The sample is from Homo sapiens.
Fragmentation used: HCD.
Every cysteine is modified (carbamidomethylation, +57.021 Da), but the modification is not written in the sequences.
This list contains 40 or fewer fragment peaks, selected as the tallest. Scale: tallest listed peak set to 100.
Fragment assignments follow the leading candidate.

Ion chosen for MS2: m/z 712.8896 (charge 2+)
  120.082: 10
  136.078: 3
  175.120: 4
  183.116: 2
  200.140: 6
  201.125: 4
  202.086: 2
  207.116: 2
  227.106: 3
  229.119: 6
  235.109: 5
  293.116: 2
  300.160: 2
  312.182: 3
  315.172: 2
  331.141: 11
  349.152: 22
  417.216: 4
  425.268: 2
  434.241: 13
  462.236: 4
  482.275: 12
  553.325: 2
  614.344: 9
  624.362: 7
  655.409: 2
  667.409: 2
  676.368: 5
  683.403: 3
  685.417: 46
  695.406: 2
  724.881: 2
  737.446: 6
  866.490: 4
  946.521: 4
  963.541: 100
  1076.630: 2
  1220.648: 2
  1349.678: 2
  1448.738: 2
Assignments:
* 175.120 = y1
* 312.182 = y2
* 425.268 = y3
* 553.325 = y4
* 624.362 = y5
* 737.446 = y6
* 866.490 = y7
* 963.541 = y8
* 482.275 = y8++
* 1076.630 = y9
* 235.109 = b2
* 349.152 = b3
* 462.236 = b4
* 946.521 = y8-NH3
* 331.141 = b3-H2O
* 207.116 = a2
* 434.241 = a4
* 202.086 = internal-SN
* 227.106 = internal-PE
* 120.082 = F immonium
Ranked matches:
- FSNIPEIAQLHR [99%]
Mods: none
Calculated mass: 1423.7572 Da
Bond coverage: 10 of 11
Precursor neutral mass: 1423.765 Da
Stretches of unproven order: F1-S2